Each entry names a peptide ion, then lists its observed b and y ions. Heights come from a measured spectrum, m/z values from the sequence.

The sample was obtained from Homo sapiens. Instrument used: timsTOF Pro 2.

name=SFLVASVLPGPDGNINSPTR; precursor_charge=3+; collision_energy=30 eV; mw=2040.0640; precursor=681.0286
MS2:
* [235.108,22] = b2
* [348.192,30] = b3
* [373.219,21] = y3
* [401.214,44] = y7(2+)
* [447.260,59] = b4
* [460.251,54] = y4
* [518.297,37] = b5
* [535.765,38] = y10(2+)
* [564.276,46] = y11(2+)
* [574.294,51] = y5
* [605.329,23] = b6
* [612.802,100] = y12(2+)
* [669.344,21] = y13(2+)
* [687.378,31] = y6
* [704.398,19] = b7
* [718.878,12] = y14(2+)
* [762.394,33] = y15(2+)
* [797.913,35] = y16(2+)
* [801.421,20] = y7
* [817.482,22] = b8
* [847.447,33] = y17(2+)
* [858.443,40] = y8
* [903.989,17] = y18(2+)
* [973.470,24] = y9
* [1070.522,35] = y10
* [1127.544,18] = y11
* [1224.597,22] = y12
$$$$

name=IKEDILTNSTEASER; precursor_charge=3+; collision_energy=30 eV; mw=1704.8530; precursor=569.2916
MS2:
* [391.194,51] = y3
* [462.231,97] = y4
* [486.256,48] = b4
* [497.725,68] = y9(2+)
* [591.273,100] = y5
* [599.340,31] = b5
* [692.321,42] = y6
* [712.424,34] = b6
* [779.353,29] = y7
* [813.472,33] = b7
* [893.396,33] = y8
* [927.515,38] = b8
* [994.444,46] = y9
* [1014.547,28] = b9
$$$$

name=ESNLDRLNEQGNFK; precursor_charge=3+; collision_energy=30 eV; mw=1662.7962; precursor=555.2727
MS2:
* [297.156,15] = y5(2+)
* [465.246,45] = y4
* [553.291,54] = y9(2+)
* [593.304,34] = y5
* [610.805,64] = y10(2+)
* [667.347,100] = y11(2+)
* [715.337,23] = b6
* [722.347,36] = y6
* [724.368,46] = y12(2+)
* [767.884,35] = y13(2+)
* [836.390,60] = y7
* [942.464,33] = b8
* [1071.506,45] = b9
$$$$

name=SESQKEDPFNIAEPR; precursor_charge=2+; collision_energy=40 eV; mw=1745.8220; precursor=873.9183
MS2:
* [272.172,55] = y2
* [401.214,52] = y3
* [472.251,100] = y4
* [560.267,61] = b5
* [585.336,42] = y5
* [689.310,17] = b6
* [804.337,37] = b7
* [943.500,42] = y8
* [1058.526,34] = y9
* [1187.569,55] = y10
* [1275.585,25] = b11
* [1346.622,31] = b12
* [1475.665,34] = b13
* [1530.755,42] = y13
$$$$

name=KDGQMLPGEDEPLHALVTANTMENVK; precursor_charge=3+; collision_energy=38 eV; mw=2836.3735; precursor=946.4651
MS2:
* [489.267,90] = y4
* [673.334,100] = b6
* [835.398,48] = y7
* [906.435,79] = y8
* [941.472,90] = y17(2+)
* [1007.483,61] = y9
* [1059.020,28] = b20(2+)
* [1071.478,46] = b10
* [1083.031,48] = y20(2+)
* [1106.551,74] = y10
* [1109.544,32] = b21(2+)
* [1219.635,59] = y11
$$$$

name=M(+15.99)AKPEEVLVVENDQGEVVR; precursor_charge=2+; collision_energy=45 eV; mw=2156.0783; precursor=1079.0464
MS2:
* [347.175,100] = b3
* [373.256,79] = y3
* [687.378,80] = y6
* [914.465,84] = b8
* [1045.491,42] = y9
* [1144.559,59] = y10
* [1455.780,89] = y13
$$$$

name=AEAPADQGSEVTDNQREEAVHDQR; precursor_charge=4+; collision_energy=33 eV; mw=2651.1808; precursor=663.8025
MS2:
* [272.124,100] = b3
* [303.178,59] = y2
* [418.204,55] = y3
* [440.214,47] = b5
* [555.241,35] = b6
* [555.263,43] = y4
* [570.281,35] = y9(2+)
* [634.311,64] = y10(2+)
* [725.369,41] = y6
* [799.369,67] = y13(2+)
* [848.904,50] = y14(2+)
* [913.425,71] = y15(2+)
* [985.452,40] = y17(2+)
* [1049.470,51] = b20(2+)
* [1055.464,47] = b11
* [1106.994,44] = y19(2+)
* [1139.555,47] = y9
* [1142.513,44] = y20(2+)
$$$$

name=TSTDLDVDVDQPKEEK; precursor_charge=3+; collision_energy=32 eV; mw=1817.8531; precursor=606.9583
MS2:
* [405.162,65] = b4
* [405.198,49] = y3
* [518.246,100] = b5
* [544.267,87] = y9(2+)
* [630.346,77] = y5
* [651.315,73] = y11(2+)
* [758.404,96] = y6
* [765.370,76] = y13(2+)
* [815.894,60] = y14(2+)
* [859.410,57] = y15(2+)
* [873.431,100] = y7
* [1087.527,34] = y9
* [1186.595,75] = y10
* [1301.622,72] = y11
$$$$

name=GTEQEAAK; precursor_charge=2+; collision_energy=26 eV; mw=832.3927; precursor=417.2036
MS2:
* [218.150,87] = y2
* [289.187,72] = y3
* [418.230,62] = y4
* [546.288,51] = y5
* [675.331,100] = y6
$$$$

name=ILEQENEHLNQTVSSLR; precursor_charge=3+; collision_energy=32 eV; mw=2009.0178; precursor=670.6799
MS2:
* [484.277,100] = b4
* [662.383,86] = y6
* [699.360,76] = y12(2+)
* [725.352,61] = b12(2+)
* [763.882,97] = y13(2+)
* [827.911,84] = y14(2+)
* [856.405,92] = b7
* [892.432,90] = y15(2+)
* [904.485,35] = y8
* [1017.569,72] = y9
$$$$